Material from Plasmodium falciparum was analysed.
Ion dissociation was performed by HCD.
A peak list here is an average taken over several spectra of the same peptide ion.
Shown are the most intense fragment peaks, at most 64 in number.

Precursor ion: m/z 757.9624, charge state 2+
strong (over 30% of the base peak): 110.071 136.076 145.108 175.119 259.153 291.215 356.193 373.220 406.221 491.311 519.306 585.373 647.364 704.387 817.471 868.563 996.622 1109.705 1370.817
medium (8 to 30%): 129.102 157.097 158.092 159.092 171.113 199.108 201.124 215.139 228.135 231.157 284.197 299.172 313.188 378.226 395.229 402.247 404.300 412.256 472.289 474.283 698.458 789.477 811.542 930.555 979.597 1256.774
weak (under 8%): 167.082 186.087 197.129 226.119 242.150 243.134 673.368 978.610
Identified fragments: 175.119 y1 +R, 373.220 y3 +PT, 472.289 y4 +V, 585.373 y5 +L, 698.458 y6 +I, 811.542 y7 +L, 868.563 y8 +G, 996.622 y9 +Q, 1109.705 y10 +I, 1256.774 y11 +F, 259.153 b1 +[iTRAQ4plex]-N, 406.221 b2 +F, 519.306 b3 +I, 647.364 b4 +Q, 704.387 b5 +G, 817.471 b6 +L, 930.555 b7 +I, 158.092 y1-NH3, 356.193 y3-NH3, 978.610 y9-H2O, 979.597 y9-NH3, 231.157 a1, 378.226 a2, 491.311 a3, 789.477 a6, 171.113 internal GL, 186.087 internal QG, 197.129 internal VP, 199.108 internal PT, 242.150 internal IQ, 284.197 internal GLI, 299.172 internal IQG, 412.256 internal IQGL, 145.108 tag ion
Candidate sequences:
* [iTRAQ4plex]-NFIQGLILVPTR [0.99]
PTMs: an iTRAQ 4-plex tag on the N-terminus
Theoretical neutral mass: 1513.9102 Da
Explained intensity: 73%
Order taken from the database: P10-T11